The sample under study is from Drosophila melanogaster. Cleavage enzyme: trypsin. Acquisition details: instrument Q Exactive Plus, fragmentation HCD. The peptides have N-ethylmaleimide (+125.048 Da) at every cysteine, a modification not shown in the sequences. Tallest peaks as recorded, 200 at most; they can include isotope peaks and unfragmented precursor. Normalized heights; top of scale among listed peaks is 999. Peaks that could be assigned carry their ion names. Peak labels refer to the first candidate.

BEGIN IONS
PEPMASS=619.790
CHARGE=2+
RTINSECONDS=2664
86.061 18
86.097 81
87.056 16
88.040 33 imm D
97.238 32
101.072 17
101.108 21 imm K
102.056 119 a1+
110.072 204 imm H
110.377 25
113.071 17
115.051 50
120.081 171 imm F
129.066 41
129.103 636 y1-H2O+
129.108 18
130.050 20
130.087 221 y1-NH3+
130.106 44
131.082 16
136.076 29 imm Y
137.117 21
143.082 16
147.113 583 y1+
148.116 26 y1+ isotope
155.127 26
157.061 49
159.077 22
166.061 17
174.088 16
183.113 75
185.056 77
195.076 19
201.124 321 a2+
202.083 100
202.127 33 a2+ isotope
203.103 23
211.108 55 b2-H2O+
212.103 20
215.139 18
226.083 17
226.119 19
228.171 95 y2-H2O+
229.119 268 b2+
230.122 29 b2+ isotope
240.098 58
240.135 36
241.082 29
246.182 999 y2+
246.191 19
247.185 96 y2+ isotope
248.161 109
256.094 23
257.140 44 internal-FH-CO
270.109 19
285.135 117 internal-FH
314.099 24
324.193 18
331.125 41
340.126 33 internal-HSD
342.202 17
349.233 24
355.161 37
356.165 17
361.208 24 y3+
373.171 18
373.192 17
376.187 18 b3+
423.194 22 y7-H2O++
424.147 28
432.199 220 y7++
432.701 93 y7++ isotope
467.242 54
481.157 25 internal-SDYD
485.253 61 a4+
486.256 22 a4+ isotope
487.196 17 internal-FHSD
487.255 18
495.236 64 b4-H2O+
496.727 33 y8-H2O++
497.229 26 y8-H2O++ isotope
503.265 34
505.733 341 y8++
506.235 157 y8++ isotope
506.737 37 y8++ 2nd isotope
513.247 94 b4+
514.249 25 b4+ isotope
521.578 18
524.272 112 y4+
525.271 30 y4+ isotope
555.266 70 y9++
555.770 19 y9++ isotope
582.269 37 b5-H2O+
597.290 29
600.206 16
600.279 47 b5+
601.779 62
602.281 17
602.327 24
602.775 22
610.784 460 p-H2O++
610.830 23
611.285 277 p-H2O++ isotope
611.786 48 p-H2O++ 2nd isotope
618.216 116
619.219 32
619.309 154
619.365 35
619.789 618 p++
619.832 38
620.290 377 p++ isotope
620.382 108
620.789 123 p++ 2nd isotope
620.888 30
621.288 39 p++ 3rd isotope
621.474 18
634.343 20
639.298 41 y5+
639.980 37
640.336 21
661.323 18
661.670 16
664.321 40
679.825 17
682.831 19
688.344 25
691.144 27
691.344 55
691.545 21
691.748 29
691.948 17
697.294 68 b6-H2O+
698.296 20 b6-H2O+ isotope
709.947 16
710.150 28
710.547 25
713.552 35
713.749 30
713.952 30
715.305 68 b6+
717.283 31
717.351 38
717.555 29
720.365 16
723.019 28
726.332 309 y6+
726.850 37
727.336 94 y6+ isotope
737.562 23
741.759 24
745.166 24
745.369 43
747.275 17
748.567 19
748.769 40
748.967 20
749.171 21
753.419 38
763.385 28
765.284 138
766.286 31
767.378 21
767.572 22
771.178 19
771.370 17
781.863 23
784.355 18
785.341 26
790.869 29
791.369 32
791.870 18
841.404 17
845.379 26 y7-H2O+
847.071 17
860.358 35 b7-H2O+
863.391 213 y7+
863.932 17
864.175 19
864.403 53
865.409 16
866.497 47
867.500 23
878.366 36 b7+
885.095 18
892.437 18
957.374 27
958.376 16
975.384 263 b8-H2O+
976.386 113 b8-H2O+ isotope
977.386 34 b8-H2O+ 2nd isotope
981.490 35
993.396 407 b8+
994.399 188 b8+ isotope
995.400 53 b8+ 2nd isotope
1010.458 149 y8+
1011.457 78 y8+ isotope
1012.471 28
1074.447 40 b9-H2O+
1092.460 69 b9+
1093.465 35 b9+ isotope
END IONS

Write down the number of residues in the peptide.
10 residues long.

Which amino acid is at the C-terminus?
Lysine, symbol K.

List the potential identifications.
EVFHSDYDVK
Estimated confidence: secure

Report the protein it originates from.
Ran GTPase-activating protein (RanGAP, Q9VIW3), residues 554 to 563.

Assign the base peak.
What appears at m/z 246.182 is y2+, namely the last 2 residues (VK), charge 1+.